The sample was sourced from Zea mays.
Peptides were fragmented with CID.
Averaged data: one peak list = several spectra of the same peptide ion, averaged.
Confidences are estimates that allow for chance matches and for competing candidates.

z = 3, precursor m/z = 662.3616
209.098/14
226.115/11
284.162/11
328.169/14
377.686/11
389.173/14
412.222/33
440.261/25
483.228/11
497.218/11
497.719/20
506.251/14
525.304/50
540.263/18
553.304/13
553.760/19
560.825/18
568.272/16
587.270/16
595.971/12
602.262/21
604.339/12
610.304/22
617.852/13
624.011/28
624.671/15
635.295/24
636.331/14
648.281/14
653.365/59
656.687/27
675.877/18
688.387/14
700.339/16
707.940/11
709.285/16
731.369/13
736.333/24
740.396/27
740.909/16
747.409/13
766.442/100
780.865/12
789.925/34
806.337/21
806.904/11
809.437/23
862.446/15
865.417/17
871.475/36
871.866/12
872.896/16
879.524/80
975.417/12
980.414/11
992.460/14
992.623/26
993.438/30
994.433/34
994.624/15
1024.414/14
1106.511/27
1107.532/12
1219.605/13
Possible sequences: {"DKYVETQ[+0.9840]QLLLQIAGHK": "65%", "DKYVETQQ[+0.9840]LLLQIAGHK": "35%"}
Positional isomers that this scan does not fully resolve.
From protein: Phosphoenolpyruvate carboxylase 1 (PEP1, P04711)
Protein's organism: Zea mays
Interpreted peaks, taking the likeliest candidate:
766.442 y(7)
879.524 y(8)
653.365 y(6)
525.304 y(5)
871.475 y(15)^2
994.433 b(8) 13C
789.925 y(14)^2
412.222 y(4)
993.438 b(8)
624.011 y(16)^3
740.396 y(13)^2
1106.511 b(9)
656.687 precursor-17^3
992.623 y(9)
440.261 y(8)^2
635.295 b(5)
736.333 b(6)
610.304 b(10)^2
553.760 b(9)^2
675.877 y(12)^2
560.825 y(10)^2
740.909 y(13)^2 13C
862.446 y(15)-18^2
636.331 y(6)-17
389.173 b(3)-18
506.251 b(4)
1219.605 b(10)
975.417 b(8)-18
1107.532 b(9) 13C
497.218 b(8)^2
284.162 y(2)
226.115 b(2)-18